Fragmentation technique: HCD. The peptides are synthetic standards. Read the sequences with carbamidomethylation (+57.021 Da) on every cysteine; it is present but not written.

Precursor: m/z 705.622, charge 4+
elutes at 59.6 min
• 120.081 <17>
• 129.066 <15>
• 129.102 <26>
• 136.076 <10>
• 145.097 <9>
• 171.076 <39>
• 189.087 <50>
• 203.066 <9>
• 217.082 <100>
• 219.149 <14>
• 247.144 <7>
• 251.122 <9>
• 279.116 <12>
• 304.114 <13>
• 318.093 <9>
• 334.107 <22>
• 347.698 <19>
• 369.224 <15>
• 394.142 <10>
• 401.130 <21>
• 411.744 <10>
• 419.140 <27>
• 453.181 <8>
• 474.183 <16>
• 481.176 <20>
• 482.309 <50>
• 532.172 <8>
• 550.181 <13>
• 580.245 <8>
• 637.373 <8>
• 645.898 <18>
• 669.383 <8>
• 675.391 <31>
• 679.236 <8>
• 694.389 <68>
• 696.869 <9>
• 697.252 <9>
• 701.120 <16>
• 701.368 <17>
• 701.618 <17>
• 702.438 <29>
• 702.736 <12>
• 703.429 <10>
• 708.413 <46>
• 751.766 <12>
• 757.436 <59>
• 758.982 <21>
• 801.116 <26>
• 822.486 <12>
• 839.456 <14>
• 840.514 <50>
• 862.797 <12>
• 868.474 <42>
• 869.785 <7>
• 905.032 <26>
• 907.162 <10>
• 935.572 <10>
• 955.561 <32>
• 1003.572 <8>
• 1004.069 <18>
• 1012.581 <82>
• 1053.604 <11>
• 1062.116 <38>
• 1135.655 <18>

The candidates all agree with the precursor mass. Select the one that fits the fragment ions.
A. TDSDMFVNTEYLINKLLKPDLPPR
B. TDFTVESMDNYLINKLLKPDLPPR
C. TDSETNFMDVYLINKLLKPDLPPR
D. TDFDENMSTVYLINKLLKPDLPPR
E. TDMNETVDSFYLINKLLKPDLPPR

Final answer: A, TDSDMFVNTEYLINKLLKPDLPPR. In terms of matched b and y ions, the counts are 28 for A, 13 for B, 15 for C, 13 for D and 13 for E.

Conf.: very strong, 99%
Ions assigned: 120.081 immonium F, 136.076 immonium Y, 189.087 a2, 203.066 internal-DS, 217.082 b2, 219.149 internal-FV-CO, 247.144 internal-FV, 251.122 internal-MF-CO, 279.116 internal-MF, 304.114 b3, 318.093 internal-DSD, 334.107 internal-SDM, 347.698 y6²⁺, 369.224 y3, 394.142 internal-DMF, 401.130 b4-H2O, 411.744 y7²⁺, 419.140 b4, 481.176 internal-SDMF, 482.309 y4, 532.172 b5-H2O, 550.181 b5, 637.373 y16³⁺, 645.898 y11²⁺, 675.391 y17³⁺, 679.236 b6-H2O, 694.389 y6, 697.252 b6, 701.120 p-H2O⁴⁺, 701.368 p-NH3⁴⁺, 701.618 p-NH3⁴⁺ isotope, 702.438 y12²⁺, 708.413 y18³⁺, 757.436 y19³⁺, 758.982 y13²⁺, 801.116 y20³⁺, 822.486 y7, 839.456 y21³⁺, 840.514 y14²⁺, 868.474 y22³⁺, 905.032 y15²⁺, 935.572 y8, 955.561 y16²⁺, 1003.572 y17-H2O²⁺, 1004.069 y17-NH3²⁺, 1012.581 y17²⁺, 1053.604 y18-NH3²⁺, 1062.116 y18²⁺, 1135.655 y19²⁺